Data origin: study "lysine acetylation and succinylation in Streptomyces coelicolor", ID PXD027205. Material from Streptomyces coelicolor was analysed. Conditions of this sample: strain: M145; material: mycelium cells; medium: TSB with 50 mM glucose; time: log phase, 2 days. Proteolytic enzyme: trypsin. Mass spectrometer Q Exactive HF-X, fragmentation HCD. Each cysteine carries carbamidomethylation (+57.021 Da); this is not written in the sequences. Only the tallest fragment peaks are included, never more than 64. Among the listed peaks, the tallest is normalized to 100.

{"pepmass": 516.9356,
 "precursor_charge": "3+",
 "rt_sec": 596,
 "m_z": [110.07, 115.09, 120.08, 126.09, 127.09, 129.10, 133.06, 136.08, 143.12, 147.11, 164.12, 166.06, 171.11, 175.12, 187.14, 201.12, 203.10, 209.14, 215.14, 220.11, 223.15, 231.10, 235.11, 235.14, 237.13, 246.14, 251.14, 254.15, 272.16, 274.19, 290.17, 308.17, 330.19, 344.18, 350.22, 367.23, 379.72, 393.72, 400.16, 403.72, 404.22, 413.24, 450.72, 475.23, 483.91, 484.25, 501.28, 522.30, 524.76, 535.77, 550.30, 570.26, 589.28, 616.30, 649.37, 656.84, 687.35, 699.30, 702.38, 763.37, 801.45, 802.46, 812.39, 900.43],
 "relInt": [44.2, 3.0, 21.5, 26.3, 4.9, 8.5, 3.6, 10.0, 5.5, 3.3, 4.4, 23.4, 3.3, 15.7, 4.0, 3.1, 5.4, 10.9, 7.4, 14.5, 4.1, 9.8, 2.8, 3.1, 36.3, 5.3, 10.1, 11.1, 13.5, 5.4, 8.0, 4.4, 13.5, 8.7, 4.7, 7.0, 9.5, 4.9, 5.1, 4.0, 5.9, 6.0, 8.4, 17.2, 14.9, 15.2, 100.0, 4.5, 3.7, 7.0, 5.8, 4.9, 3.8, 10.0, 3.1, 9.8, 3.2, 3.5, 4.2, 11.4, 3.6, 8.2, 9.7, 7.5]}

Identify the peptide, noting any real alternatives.
VHLEK[+42.0106]HFDPGTAR, very high, 99%

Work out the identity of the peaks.
y5 501.28
H immonium 110.07
b2 237.13
K(ac)-NH3 immonium 126.09
F immonium 120.08
y1 175.12
y5-NH3 484.25
y12+++ 483.91
y7 763.37
a2 209.14
y5++ 251.14
y6 616.30
y11++ 656.84
y8++ 450.72
y8 900.43
y9++ 535.77
internal-LEK[+42.0106] 413.24
y4 404.22
internal-HLEK[+42.0106] 550.30
K(ac) immonium 143.12
internal-HFD 400.16
internal-K[+42.0106]HFD 570.26
b6++ 393.72
b3 350.22
internal-K[+42.0106]H 308.17
b8++ 524.76
b5 649.37